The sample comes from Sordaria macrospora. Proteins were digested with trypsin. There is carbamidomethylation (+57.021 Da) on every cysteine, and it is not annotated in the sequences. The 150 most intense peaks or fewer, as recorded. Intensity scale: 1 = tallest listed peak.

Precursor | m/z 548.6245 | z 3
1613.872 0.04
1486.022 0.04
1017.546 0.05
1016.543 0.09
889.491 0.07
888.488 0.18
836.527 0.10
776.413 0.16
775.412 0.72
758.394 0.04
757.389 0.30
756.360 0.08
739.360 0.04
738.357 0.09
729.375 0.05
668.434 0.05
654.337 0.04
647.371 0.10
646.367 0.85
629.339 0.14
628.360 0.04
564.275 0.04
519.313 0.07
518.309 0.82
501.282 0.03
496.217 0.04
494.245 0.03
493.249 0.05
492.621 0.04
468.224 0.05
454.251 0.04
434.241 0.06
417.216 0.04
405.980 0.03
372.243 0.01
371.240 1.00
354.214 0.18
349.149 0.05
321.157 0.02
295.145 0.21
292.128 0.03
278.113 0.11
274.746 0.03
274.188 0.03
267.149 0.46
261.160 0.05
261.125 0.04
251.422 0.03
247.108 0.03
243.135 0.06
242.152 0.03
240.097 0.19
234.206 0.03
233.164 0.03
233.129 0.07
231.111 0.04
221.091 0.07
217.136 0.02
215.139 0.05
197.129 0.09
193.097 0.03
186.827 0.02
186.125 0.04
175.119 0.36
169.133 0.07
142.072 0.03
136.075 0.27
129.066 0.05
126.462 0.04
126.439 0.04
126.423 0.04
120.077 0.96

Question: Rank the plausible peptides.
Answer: FFLGYGALEQFPVR
Confidence: 0.99
Next best: none in contention

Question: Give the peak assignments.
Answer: int. GA = 129.07, immonium Y = 136.08, int. PV-CO = 169.13, y1 = 175.12, y3 2+ = 186.13, int. GY-CO = 193.10, int. PV = 197.13, int. LE-CO = 215.14, int. GY = 221.09, int. FL-CO = 233.16, int. GAL = 242.15, int. LE = 243.14, int. FL = 261.16, a2 = 267.15, y2 = 274.19, int. GYG = 278.11, int. YGA = 292.13, b2 = 295.15, int. GYGA = 349.15, y3-NH3 = 354.21, y3 = 371.24, y3 13C = 372.24, y4-NH3 = 501.28, y4 = 518.31, y4 13C = 519.31, y5-NH3 = 629.34, y5 = 646.37, y5 13C = 647.37, b7-H2O = 738.36, b7-H2O 13C = 739.36, b7 = 756.36, y6-H2O = 757.39, y6-H2O 13C = 758.39, y6 = 775.41, y6 13C = 776.41, y7 = 888.49, y7 13C = 889.49, y9 = 1016.54, y9 13C = 1017.55

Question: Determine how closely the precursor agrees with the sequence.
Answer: The theoretical value, m/z 548.6242, yields a relative error of +0.6 ppm.

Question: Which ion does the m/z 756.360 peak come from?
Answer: The signal at m/z 756.360 is annotated b7: the first 7 residues (FFLGYGA), charge 1+.